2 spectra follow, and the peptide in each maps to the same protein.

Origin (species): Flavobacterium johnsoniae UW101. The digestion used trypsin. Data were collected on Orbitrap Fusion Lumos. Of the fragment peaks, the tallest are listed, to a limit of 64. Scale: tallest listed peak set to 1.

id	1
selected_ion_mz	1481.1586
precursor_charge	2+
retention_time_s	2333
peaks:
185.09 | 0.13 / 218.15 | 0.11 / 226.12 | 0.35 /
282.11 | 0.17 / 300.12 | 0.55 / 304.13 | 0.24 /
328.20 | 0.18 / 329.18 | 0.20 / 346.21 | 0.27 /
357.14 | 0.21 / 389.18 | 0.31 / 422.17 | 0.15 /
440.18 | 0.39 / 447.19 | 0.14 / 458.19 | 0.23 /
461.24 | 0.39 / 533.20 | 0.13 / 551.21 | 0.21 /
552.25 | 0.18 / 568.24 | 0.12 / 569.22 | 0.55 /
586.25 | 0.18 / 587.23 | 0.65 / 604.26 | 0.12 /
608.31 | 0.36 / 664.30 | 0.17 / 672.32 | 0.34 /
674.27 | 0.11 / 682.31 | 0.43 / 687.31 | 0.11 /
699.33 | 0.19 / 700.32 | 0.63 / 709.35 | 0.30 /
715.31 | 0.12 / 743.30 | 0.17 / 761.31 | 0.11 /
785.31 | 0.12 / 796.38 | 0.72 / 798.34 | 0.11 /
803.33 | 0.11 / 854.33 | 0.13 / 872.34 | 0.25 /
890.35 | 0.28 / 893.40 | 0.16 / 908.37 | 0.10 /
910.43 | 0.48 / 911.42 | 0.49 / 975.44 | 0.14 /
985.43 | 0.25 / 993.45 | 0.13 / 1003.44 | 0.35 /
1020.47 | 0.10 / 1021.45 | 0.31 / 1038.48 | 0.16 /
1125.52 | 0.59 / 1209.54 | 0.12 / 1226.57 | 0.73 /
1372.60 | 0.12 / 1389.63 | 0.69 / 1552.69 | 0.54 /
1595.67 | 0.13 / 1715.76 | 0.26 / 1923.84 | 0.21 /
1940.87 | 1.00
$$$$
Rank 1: SSFPSN[Deamidated]GTELPQYYYTSQNSTFDQAK, probable
Explained peaks:
1940.87 → y16
1226.57 → y11
796.38 → y7
1389.63 → y12
587.23 → PSN[Deamidated]GTE internal
1125.52 → y10
300.12 → PSN[Deamidated] internal
1552.69 → y13
910.43 → y8
461.24 → y4
608.31 → y5
226.12 → PQ internal
1003.44 → b10-H2O
1021.45 → b10
389.18 → PQY internal
709.35 → y6
890.35 → b9-H2O
346.21 → y3
1715.76 → y14
304.13 → b3-H2O
458.19 → PSN[Deamidated]GT internal
1923.84 → b17
357.14 → PSN[Deamidated]G internal
329.18 → y3-NH3
328.20 → y3-H2O
552.25 → PQYY internal
282.11 → PSN[Deamidated]-H2O internal
1038.48 → y9
893.40 → y8-NH3
447.19 → FPSN[Deamidated] internal
185.09 → PS internal
993.45 → a10
1372.60 → y12-NH3
715.31 → PQYYY internal
1209.54 → y11-NH3
761.31 → b8-H2O
218.15 → y2
1020.47 → y9-H2O
908.37 → b9

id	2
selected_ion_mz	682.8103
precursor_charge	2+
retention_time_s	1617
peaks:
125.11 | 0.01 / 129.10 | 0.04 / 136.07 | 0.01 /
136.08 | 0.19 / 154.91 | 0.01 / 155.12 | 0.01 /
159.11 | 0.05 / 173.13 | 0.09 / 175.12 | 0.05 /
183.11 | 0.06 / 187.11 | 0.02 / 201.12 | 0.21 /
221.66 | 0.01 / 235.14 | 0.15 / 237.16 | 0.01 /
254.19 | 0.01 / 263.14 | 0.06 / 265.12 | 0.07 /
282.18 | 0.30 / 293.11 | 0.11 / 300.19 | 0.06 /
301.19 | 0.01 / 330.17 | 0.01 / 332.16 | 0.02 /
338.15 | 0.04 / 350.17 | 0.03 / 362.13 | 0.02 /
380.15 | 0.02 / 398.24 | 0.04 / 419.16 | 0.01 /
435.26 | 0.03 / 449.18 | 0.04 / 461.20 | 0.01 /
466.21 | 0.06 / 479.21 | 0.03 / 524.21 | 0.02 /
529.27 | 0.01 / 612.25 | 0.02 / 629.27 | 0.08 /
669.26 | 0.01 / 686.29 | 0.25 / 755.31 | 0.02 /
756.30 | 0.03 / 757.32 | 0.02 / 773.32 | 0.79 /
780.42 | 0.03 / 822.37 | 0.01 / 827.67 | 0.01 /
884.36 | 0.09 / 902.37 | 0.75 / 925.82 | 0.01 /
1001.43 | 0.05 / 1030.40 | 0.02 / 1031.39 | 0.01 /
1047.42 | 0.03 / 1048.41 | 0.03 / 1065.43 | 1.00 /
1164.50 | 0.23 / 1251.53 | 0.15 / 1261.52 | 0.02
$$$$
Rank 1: LSVYESGYQM[Dioxidation]R, probable
Explained peaks:
1065.43 → y8
773.32 → y6
902.37 → y7
282.18 → b3-H2O
686.29 → y5
1164.50 → y9
201.12 → b2
136.08 → imm(Y)
1251.53 → y10
235.14 → VY-CO internal
293.11 → YE internal
884.36 → y7-H2O
173.13 → a2
629.27 → y4
265.12 → YE-CO internal
183.11 → b2-H2O
300.19 → b3
466.21 → y3
263.14 → VY internal
159.11 → SV-CO internal
175.12 → y1
338.15 → y2
449.18 → y3-NH3
1048.41 → y8-H2O+i
756.30 → y6-NH3
1047.42 → y8-H2O
479.21 → SVYE internal
350.17 → SVY internal
187.11 → SV internal
362.13 → YES-H2O internal
380.15 → YES internal
755.31 → y6-H2O
332.16 → SVY-H2O internal
524.21 → y8-H2O(2+)
612.25 → y4-NH3
669.26 → y5-NH3

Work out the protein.
Hypothetical lipoprotein (Fjoh_0823, A5FLQ8).

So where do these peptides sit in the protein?
LSVYESGYQMR (141-151), SSFPSNGTELPQYYYTSQNSTFDQAK (152-177).

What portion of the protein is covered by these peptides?
The sequence coverage is 37 of 538 residues, equal to 7%.